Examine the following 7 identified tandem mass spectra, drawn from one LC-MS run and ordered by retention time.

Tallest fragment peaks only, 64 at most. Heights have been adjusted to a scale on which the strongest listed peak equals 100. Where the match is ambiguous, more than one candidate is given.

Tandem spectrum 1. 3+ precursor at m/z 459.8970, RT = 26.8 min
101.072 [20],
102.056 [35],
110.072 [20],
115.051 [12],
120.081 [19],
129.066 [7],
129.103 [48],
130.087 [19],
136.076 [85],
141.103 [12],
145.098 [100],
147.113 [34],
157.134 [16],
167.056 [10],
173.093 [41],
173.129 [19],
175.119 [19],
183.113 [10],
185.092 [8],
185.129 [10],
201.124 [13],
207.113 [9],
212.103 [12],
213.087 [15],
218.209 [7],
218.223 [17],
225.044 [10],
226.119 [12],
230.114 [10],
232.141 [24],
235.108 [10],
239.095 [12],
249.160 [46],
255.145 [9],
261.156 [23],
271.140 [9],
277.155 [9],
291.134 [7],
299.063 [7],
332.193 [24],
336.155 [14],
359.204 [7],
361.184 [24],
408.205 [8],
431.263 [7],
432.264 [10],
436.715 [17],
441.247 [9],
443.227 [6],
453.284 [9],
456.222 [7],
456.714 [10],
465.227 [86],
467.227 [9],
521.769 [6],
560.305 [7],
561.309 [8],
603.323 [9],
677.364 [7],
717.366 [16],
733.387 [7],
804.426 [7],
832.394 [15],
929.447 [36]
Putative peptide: TAYLPDNK[GG]EGR
Reliability: firm
Could also be: none in contention
Molecular formula: C58H92N18O21 | Error: +0.5 ppm | Bond coverage: 9 of 10 | Order not fixed by the main ion series: T1-A2
Peak assignments: y1 = 175.12, y2 = 232.14, y3 = 361.18, y4 = 603.32, y5 = 717.37, y6 = 832.39, y7 = 929.45, y7++ = 465.23, y8++ = 521.77, b2 = 173.09, b3 = 336.16, y7-H2O++ = 456.22, y7-NH3++ = 456.71, a2 = 145.10, int(PD-CO) = 185.09, int(AY-CO) = 207.11, int(PD) = 213.09, int(AY) = 235.11, int(YL-CO) = 249.16, int(YL) = 277.16, immonium E = 102.06, immonium Y = 136.08

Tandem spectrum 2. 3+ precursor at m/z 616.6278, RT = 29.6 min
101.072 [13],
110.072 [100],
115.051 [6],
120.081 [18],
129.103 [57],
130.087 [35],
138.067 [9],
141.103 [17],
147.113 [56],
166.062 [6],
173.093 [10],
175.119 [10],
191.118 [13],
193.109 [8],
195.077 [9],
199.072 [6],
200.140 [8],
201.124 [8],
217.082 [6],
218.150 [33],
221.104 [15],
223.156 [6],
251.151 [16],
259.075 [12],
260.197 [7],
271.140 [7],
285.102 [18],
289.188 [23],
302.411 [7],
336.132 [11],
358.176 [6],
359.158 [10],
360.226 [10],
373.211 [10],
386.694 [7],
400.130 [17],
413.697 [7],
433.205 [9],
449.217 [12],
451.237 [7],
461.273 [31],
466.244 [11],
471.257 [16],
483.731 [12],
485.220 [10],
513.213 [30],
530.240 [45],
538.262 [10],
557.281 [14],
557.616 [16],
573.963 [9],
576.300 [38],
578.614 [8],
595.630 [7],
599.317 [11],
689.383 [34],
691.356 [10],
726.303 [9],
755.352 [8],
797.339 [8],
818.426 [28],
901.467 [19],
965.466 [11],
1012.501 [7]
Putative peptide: HM[Oxidation]DLK[GG]QM[Oxidation]ELDTAAAK
Reliability: firm
Could also be: none in contention
Molecular formula: C75H126N22O28S2 | Error: +3.4 ppm | Bond coverage: 13 of 14 | Order not fixed by the main ion series: H1-M2
Peak assignments: y1 = 147.11, y2 = 218.15, y3 = 289.19, y4 = 360.23, y5 = 461.27, y6 = 576.30, y7 = 689.38, y8 = 818.43, y9 = 965.47, b2 = 285.10, b3 = 400.13, b4 = 513.21, b5 = 755.35, y1-H2O = 129.10, y1-NH3 = 130.09, y2-H2O = 200.14, y2-NH3 = 201.12, y9-CH4SO = 901.47, y10-H2O++ = 538.26, b2-CH4SO = 221.10, b3-CH4SO = 336.13, b4-CH4SO = 449.22, b5-CH4SO = 691.36, b6-H2O++ = 433.21, a4 = 485.22, int(TA) = 173.09, int(DT-H2O) = 199.07, int(DT) = 217.08, int(DTAA) = 359.16, int(DLK[GG]) = 471.26, int(DLK[GG]Q) = 599.32, immonium Q = 101.07, immonium H = 110.07

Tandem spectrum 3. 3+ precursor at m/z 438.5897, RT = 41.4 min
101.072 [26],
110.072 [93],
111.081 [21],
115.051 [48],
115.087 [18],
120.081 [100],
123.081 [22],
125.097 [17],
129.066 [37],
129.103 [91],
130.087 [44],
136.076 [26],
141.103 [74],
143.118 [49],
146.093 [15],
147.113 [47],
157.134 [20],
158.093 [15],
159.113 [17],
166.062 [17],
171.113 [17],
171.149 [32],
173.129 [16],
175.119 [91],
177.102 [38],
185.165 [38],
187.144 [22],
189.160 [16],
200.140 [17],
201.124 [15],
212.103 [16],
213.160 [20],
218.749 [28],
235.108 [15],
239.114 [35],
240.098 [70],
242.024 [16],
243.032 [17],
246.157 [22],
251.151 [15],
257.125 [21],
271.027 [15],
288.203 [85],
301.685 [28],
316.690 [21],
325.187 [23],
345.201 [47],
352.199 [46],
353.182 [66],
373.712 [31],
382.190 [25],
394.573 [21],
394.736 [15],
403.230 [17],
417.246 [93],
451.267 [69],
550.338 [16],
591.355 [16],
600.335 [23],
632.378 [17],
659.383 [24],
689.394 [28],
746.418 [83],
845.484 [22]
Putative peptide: QQLVVSK[GG]ELR
Reliability: firm
Could also be: none in contention
Molecular formula: C56H100N18O18 | Error: +0.7 ppm | Bond coverage: 7 of 9 | Order not fixed by the main ion series: L3-V4
Peak assignments: y1 = 175.12, y2 = 288.20, y3 = 417.25, y4 = 659.38, y5 = 746.42, y5++ = 373.71, y6 = 845.48, b2 = 257.13, y1-NH3 = 158.09, b2-H2O = 239.11, b2-NH3 = 240.10, b3-H2O = 352.20, b3-NH3 = 353.18, b4-H2O = 451.27, b5-H2O = 550.34, a1 = 101.07

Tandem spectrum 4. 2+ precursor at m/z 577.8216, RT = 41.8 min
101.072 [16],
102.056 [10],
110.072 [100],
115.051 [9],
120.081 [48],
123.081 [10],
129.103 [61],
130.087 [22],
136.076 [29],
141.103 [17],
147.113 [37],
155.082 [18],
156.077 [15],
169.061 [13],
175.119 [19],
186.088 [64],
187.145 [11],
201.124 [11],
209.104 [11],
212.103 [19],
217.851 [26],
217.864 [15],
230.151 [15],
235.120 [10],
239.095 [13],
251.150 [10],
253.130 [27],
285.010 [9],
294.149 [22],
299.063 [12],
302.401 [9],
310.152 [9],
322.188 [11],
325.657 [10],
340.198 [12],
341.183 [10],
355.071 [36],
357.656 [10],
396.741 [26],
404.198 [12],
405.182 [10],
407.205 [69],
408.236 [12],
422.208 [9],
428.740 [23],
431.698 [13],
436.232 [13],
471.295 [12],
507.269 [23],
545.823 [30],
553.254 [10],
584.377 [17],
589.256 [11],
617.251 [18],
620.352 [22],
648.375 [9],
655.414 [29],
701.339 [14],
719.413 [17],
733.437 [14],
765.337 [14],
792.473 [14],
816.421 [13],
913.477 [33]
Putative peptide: ANLHALIQM[Oxidation]K
Reliability: good
Could also be: none in contention
Molecular formula: C50H87N15O14S | Error: +0.8 ppm | Bond coverage: 8 of 9 | Order not fixed by the main ion series: A1-N2
Peak assignments: y1 = 147.11, y2 = 294.15, y3 = 422.21, y5 = 648.38, y6 = 719.41, y7++ = 428.74, b2 = 186.09, b4 = 436.23, b5 = 507.27, b6 = 620.35, b7 = 733.44, y1-H2O = 129.10, y1-NH3 = 130.09, y2-CH4SO = 230.15, y3-H2O = 404.20, y3-NH3 = 405.18, y4-CH4SO = 471.30, y5-CH4SO = 584.38, y6-CH4SO = 655.41, y7-CH4SO = 792.47, y7-CH4SO++ = 396.74, b2-NH3 = 169.06, a4 = 408.24, parent-CH4SO++ = 545.82, int(LHA) = 322.19, immonium Q = 101.07, immonium H = 110.07

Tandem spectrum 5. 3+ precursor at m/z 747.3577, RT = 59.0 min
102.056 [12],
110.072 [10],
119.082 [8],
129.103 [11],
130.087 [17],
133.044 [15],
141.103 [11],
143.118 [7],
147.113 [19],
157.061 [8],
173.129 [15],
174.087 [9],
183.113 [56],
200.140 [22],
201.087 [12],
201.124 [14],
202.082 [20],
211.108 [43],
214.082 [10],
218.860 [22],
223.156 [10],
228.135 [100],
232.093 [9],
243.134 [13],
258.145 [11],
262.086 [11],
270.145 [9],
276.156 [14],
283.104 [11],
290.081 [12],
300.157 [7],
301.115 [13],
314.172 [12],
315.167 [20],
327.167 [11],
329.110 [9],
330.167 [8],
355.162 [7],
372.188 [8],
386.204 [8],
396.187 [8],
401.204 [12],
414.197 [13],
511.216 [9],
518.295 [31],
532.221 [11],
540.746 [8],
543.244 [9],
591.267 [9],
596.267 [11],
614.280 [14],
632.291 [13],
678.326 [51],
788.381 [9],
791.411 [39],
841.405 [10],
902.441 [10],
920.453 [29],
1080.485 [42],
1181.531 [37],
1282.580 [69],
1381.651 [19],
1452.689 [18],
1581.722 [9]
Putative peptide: INSGSSLEAVTTC[Carbamidomethyl]ELC[Carbamidomethyl]K[GG]EK
Reliability: firm
Could also be: none in contention
Molecular formula: C90H154N26O36S2 | Error: +2.3 ppm | Bond coverage: 15 of 18 | Order not fixed by the main ion series: I1-N2, S5-L7
Peak assignments: y1 = 147.11, y2 = 276.16, y3 = 518.30, y4 = 678.33, y5 = 791.41, y6 = 920.45, y7 = 1080.49, y7++ = 540.75, y8 = 1181.53, y8++ = 591.27, y9 = 1282.58, y10 = 1381.65, y11 = 1452.69, y12 = 1581.72, b2 = 228.14, b3 = 315.17, b4 = 372.19, b8 = 788.38, y1-H2O = 129.10, y1-NH3 = 130.09, y2-H2O = 258.15, y6-H2O = 902.44, b2-NH3 = 211.11, b4-NH3 = 355.16, b9-H2O = 841.41, a2 = 200.14, int(SL-CO) = 173.13, int(NS-CO) = 174.09, int(SL-H2O) = 183.11, int(EA) = 201.09, int(SL) = 201.12, int(NS) = 202.08, int(SGS-H2O) = 214.08, int(SGS) = 232.09, int(LE) = 243.13, int(TC[Carbamidomethyl]) = 262.09, int(C[Carbamidomethyl]E) = 290.08, int(EAV) = 300.16, int(LEA) = 314.17, int(SLE) = 330.17, int(SLEA) = 401.20, int(C[Carbamidomethyl]K[GG]E) = 532.22, immonium E = 102.06, immonium C(cam) = 133.04

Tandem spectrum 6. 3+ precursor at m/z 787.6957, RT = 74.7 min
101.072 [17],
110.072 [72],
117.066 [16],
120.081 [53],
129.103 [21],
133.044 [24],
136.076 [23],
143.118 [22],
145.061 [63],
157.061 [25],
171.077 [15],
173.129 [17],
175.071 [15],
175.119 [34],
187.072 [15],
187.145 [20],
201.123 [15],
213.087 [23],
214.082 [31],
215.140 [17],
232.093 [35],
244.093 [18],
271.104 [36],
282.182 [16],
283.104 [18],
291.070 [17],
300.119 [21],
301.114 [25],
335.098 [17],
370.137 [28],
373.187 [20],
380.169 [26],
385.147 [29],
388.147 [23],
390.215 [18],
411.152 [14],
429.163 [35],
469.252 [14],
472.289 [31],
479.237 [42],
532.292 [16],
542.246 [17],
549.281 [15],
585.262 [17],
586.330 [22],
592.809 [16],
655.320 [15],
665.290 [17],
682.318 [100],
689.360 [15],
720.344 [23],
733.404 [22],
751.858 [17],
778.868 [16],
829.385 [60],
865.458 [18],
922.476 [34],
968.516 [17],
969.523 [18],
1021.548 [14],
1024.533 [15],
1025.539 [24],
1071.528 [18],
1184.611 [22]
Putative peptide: SGSSSPDSEITELK[GG]FPSINHD
Reliability: good
Could also be: none in contention
Molecular formula: C99H153N27O40 | Error: -4.9 ppm | Bond coverage: 9 of 20 | Order not fixed by the main ion series: S1-G2, S4-E12, S17-I18, H20-D21
Peak assignments: y2 = 271.10, y3 = 385.15, y5 = 585.26, y6 = 682.32, y7 = 829.39, y8 = 1071.53, y9 = 1184.61, y9++ = 592.81, b2 = 145.06, b3 = 232.09, y6-NH3 = 665.29, b3-H2O = 214.08, b4-H2O = 301.11, b5-H2O = 388.15, a2 = 117.07, int(SPD) = 300.12, int(PDSE) = 429.16, int(PDSEI) = 542.25, int(PSINH) = 549.28, immonium H = 110.07, immonium F = 120.08

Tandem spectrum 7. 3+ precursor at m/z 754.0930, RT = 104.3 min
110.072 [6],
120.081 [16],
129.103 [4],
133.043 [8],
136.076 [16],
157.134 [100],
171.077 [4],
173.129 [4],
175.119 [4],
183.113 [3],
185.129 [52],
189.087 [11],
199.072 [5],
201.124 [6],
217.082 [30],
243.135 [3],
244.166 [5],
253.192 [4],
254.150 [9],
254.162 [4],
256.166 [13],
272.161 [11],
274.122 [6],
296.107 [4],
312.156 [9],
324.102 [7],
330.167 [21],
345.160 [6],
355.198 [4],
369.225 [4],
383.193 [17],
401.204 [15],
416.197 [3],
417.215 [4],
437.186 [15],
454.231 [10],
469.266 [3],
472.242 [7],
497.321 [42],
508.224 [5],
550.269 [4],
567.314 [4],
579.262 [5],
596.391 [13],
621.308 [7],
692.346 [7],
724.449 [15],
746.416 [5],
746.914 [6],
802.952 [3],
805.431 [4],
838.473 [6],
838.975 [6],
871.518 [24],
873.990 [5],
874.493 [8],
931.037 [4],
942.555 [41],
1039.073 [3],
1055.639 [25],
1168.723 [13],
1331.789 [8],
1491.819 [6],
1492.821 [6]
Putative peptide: ALSELAALC[Carbamidomethyl]YLIAFQVPRPK
Reliability: firm
Could also be: none in contention
Molecular formula: C105H170N26O27S | Error: +5.4 ppm | Bond coverage: 16 of 19 | Order not fixed by the main ion series: A1-L2, P17-R18, P19-K20
Peak assignments: y2 = 244.17, y4 = 497.32, y5 = 596.39, y6 = 724.45, y7 = 871.52, y8 = 942.56, y9 = 1055.64, y10 = 1168.72, y11 = 1331.79, y12 = 1491.82, y12++ = 746.42, y13++ = 802.95, y14++ = 838.47, y15++ = 873.99, b2 = 185.13, b3 = 272.16, b4 = 401.20, y1-H2O = 129.10, b3-H2O = 254.15, b4-H2O = 383.19, b6-H2O = 567.31, a2 = 157.13, int(LS-CO) = 173.13, int(LS-H2O) = 183.11, int(SE-CO) = 189.09, int(SE-H2O) = 199.07, int(LS) = 201.12, int(SE) = 217.08, int(EL) = 243.14, int(PR) = 254.16, int(LAA) = 256.17, int(LC[Carbamidomethyl]) = 274.12, int(C[Carbamidomethyl]Y-CO) = 296.11, int(LSE-H2O) = 312.16, int(C[Carbamidomethyl]Y) = 324.10, int(LSE) = 330.17, int(ALC[Carbamidomethyl]) = 345.16, int(AALC[Carbamidomethyl]) = 416.20, int(LC[Carbamidomethyl]Y) = 437.19, int(ALC[Carbamidomethyl]Y) = 508.22, int(LC[Carbamidomethyl]YL) = 550.27, immonium F = 120.08, immonium C(cam) = 133.04, immonium Y = 136.08, y12++ 13C = 746.91, y14++ 13C = 838.98, y15++ 13C = 874.49, y12 13C = 1492.82

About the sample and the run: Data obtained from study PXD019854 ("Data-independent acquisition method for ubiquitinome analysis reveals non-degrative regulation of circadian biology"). The origin of the sample is Homo sapiens. Experimental condition: strain: U2OS; material: cells; treatment: MG132 (proteasome inhibitor); dose: 10 µM; time: 4 h; medium: DMEM with 10% fetal bovine serum; extract: diGly (K-ε-GG) antibody enrichment; fraction: pool P1. Digest: trypsin. Spectra were acquired by HCD fragmentation; the instrument was Q Exactive.